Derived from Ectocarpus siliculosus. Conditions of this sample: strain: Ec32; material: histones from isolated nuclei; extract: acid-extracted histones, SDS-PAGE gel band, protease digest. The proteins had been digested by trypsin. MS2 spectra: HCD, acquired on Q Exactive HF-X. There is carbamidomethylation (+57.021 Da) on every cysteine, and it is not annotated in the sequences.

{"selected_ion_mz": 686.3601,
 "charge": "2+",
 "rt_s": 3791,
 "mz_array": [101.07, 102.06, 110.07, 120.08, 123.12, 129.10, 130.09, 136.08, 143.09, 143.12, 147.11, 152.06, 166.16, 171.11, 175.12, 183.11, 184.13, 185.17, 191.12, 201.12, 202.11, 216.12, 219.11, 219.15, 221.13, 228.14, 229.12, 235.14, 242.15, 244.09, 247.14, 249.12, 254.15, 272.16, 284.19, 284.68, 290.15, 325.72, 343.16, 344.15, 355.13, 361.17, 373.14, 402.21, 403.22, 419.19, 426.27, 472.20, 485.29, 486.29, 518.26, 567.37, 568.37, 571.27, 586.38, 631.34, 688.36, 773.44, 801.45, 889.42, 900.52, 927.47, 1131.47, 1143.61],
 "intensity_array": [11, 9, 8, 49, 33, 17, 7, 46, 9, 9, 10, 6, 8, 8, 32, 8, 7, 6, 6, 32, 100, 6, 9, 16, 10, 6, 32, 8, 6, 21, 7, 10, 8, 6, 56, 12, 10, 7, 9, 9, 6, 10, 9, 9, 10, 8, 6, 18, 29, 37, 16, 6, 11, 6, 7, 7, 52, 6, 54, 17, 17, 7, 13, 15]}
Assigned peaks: y1 (175.12), y2 (290.15), y3 (419.19), y4 (518.26), y5 (631.34), y6 (688.36), y7 (801.45), y8 (900.52), y10 (1143.61), b2 (229.12), b3 (344.15), b4 (472.20), b5 (571.27), a2 (201.12), internal DQV (343.16), internal EDQ-H2O (355.13), internal EDQ (373.14), imm Q (101.07), imm E (102.06)
Possible peptides:
1) VEDQVLGIVEDR (confidence 99%)
Modifications: none
Theoretical neutral mass: 1370.7042 Da
Mass error: +1.1 ppm
Backbone bonds with an ion: 10 of 11
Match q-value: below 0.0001
Organism: Ectocarpus siliculosus
Precursor neutral mass: 1370.706 Da
Order not shown by the fragments: V1-E2